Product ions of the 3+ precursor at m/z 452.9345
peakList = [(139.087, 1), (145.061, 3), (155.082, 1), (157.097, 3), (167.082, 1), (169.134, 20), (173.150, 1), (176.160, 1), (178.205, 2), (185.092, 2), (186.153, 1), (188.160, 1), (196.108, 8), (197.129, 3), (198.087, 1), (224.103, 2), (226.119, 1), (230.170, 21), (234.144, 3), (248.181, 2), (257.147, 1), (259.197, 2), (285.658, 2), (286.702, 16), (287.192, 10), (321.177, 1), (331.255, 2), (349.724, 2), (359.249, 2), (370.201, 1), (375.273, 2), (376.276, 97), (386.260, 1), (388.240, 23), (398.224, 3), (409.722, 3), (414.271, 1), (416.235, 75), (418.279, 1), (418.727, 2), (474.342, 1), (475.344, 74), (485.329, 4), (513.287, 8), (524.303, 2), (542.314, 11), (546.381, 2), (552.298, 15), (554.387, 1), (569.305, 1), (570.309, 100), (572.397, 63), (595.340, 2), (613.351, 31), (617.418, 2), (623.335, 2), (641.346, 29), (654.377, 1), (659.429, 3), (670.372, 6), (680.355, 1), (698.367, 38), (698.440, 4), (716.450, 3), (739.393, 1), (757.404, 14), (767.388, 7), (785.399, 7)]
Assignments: 376.276 y_1, 475.344 y_2, 572.397 y_3, 286.702 y_3 2+, 659.429 y_4, 716.450 y_5, 287.192 b_1, 416.235 b_2, 513.287 b_3, 570.309 b_4, 641.346 b_5, 698.367 b_6, 785.399 b_7, 359.249 y_1-NH3, 554.387 y_3-H2O, 698.440 y_5-H2O, 349.724 y_5-H2O 2+, 398.224 b_2-H2O, 552.298 b_4-H2O, 623.335 b_5-H2O, 680.355 b_6-H2O, 767.388 b_7-H2O, 259.197 a_1, 388.240 a_2, 542.314 a_4, 613.351 a_5, 670.372 a_6, 757.404 a_7, 145.061 internal GS, 155.082 internal PG, 157.097 internal SP-CO, 167.082 internal SP-H2O, 169.134 internal PV-CO, 185.092 internal SP, 197.129 internal PV, 226.119 internal PGA, 230.170 tag ion
Candidate: (tmt)-GEPGAGSPVK(tmt) 99%
PTMs: a TMT 6/10/11-plex tag on the N-terminus and a TMT 6/10/11-plex tag on K10
Formula: C54[13C]8H103N13[15N]2O18
Calculated monoisotopic mass: 1355.7815 Da
Explained intensity: 93%
Bond coverage: 9 of 9
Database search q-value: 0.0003
Observed mass: 1355.782 Da
Order not fixed by the main ion series: none

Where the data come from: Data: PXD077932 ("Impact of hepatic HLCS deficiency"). Sample source (organism): Mus musculus. Sample conditions: run type: fraction series; material: liver; genotype: Hlcs floxed; time: 24 h fasted; tmt mix: eGFP-injected control and iCre-injected Hlcs liver knockout; fraction: 16. enzyme=trypsin. Data were collected with HCD fragmentation on Orbitrap Fusion Lumos.